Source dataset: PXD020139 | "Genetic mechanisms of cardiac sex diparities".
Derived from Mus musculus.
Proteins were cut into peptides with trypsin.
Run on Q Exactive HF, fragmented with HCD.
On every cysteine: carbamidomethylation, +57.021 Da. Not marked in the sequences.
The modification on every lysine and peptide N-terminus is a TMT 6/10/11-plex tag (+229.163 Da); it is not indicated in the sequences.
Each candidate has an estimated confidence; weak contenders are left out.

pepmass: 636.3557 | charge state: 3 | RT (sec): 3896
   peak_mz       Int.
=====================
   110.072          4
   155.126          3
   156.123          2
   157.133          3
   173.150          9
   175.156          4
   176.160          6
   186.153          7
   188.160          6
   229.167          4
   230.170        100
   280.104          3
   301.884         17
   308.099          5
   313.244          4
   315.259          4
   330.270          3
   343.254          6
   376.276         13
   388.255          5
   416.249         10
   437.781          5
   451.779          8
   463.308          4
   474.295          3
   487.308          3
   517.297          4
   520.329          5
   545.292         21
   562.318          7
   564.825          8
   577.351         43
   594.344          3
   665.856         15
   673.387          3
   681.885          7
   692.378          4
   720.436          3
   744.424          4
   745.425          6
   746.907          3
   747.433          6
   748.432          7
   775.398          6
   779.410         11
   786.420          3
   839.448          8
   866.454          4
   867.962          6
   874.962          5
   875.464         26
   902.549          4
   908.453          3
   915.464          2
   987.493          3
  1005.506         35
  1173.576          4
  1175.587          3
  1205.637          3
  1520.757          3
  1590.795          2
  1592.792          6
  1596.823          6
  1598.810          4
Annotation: {"230.170": "cleaved tag", "376.276": "y1", "388.255": "a1", "416.249": "b1", "451.779": "b3++", "463.308": "y2", "517.297": "a2", "520.329": "y3", "545.292": "b2", "564.825": "b5++", "577.351": "y4", "665.856": "b7++", "681.885": "y9++", "692.378": "y5", "779.410": "y6", "902.549": "b3", "908.453": "y7", "987.493": "y8-H2O", "1005.506": "y8"}
Best hit: WEKPESDGGSK, confident, 99%
Error: +2.5 ppm
Bond coverage: 10 of 10
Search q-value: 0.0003
Neutral mass: 1906.045 Da
Order not shown by the fragments: none